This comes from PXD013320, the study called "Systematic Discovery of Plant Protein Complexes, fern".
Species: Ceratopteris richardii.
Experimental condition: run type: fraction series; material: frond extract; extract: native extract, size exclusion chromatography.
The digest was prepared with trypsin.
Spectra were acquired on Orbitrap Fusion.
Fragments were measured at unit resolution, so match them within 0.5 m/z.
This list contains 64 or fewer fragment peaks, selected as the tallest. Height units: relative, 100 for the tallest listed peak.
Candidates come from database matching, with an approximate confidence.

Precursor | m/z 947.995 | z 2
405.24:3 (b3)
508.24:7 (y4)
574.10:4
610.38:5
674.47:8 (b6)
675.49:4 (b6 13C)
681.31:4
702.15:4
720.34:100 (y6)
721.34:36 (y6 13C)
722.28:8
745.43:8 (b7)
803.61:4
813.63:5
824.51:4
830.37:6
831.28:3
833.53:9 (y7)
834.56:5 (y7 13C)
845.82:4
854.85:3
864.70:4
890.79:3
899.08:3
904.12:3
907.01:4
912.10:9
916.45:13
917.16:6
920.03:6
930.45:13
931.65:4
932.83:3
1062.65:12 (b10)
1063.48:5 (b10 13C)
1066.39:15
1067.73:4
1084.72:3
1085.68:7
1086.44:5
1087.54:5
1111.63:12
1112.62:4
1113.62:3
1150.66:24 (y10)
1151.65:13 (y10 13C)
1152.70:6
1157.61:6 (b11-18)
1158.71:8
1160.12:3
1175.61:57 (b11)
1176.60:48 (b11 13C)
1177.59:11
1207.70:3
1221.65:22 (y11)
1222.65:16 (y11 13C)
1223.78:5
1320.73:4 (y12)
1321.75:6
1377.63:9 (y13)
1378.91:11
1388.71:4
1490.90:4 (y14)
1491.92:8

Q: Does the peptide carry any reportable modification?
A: Yes, this peptide carries oxidation on M3 and oxidation on M9.

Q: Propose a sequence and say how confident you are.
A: WAM[Oxidation]LGVAGM[Oxidation]LIPDFLTK [very strong, 99%]

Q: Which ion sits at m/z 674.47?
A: The ion b6 gives the peak at m/z 674.47; it corresponds to the first 6 residues (WAMLGV), charge 1+.

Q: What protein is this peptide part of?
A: Chlorophyll a-b binding protein, chloroplastic (KP509_33G046000, A0A8T2QP77), residues 100 to 116.

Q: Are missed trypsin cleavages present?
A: It has none.

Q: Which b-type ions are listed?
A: b3, b6, b7, b10 and b11.